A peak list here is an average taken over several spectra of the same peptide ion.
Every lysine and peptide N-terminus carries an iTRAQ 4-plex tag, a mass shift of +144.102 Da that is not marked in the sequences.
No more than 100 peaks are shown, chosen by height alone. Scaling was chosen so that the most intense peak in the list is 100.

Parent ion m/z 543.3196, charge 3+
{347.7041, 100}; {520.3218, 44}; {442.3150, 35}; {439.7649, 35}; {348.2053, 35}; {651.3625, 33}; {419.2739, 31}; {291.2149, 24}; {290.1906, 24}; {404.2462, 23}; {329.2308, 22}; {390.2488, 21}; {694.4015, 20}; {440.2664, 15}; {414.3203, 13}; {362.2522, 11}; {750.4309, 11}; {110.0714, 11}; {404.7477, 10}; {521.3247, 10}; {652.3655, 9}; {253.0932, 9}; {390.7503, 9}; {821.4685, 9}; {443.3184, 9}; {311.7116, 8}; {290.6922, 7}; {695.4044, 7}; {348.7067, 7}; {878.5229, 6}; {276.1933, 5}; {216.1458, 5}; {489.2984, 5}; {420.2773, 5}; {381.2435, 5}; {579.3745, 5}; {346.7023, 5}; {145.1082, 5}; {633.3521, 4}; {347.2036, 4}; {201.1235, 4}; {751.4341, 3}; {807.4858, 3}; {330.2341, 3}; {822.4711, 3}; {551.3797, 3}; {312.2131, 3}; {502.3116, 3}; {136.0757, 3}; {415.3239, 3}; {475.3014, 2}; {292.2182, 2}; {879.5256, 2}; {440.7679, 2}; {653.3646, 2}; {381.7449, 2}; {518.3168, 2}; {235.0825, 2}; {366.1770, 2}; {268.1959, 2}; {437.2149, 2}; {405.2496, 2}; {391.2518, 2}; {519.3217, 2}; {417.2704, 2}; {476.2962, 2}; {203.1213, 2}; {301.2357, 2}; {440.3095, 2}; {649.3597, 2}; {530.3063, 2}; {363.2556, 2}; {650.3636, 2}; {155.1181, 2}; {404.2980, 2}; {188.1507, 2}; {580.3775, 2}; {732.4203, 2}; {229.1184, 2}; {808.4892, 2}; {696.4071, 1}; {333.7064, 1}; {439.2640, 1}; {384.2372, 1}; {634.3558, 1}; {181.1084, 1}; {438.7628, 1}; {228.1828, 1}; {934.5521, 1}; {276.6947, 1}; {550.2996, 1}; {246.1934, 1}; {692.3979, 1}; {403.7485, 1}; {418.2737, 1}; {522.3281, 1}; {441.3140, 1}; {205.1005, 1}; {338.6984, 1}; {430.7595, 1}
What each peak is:
  291.2149 y1 +K
  362.2522 y2 +A
  419.2739 y3 +G
  520.3218 y4 +T
  651.3625 y5 +M
  750.4309 y6 +V
  821.4685 y7 +A
  934.5521 y8 +I
  216.1458 b1 +A
  329.2308 b2 +L
  442.3150 b3 +I
  579.3745 b4 +H
  290.1906 b4^2
  694.4015 b5 +D
  347.7041 b5^2
  807.4858 b6 +I
  404.2462 b6^2
  878.5229 b7 +A
  439.7649 b7^2
  489.2984 b8^2 +V
  502.3116 y4-H2O
  633.3521 y5-H2O
  732.4203 y6-H2O
  338.6984 b5-H2O^2
  430.7595 b7-H2O^2
  188.1507 a1
  301.2357 a2
  414.3203 a3
  551.3797 a4
  201.1235 DI-CO internal
  229.1184 DI internal
  253.0932 HD internal
  366.1770 IHD internal
  437.2149 HDIA internal
  110.0714 immonium H
  145.1082 intact tag
  290.6922 b4^2+i
  292.2182 y1+i
  330.2341 b2+i
  348.2053 b5^2+i
  348.7067 b5^2+2i
  363.2556 y2+i
  404.7477 b6^2+i
  405.2496 b6^2+2i
  415.3239 a3+i
  420.2773 y3+i
  440.2664 b7^2+i
  440.7679 b7^2+2i
  443.3184 b3+i
  521.3247 y4+i
  522.3281 y4+2i
  580.3775 b4+i
  634.3558 y5-H2O+i
  652.3655 y5+i
  653.3646 y5+2i
  695.4044 b5+i
  696.4071 b5+2i
  751.4341 y6+i
  808.4892 b6+i
  822.4711 y7+i
  879.5256 b7+i
Sequence: ALIHDIAVMTGAK - very high, 99%
Modified residues: only the fixed ones
Theoretical neutral mass: 1626.9371 Da
Share of listed intensity explained: 85%
Bonds covered: 12 of 12
Order not fixed by the main ion series: none

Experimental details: The sample was obtained from Plasmodium falciparum. Spectra were acquired by HCD fragmentation.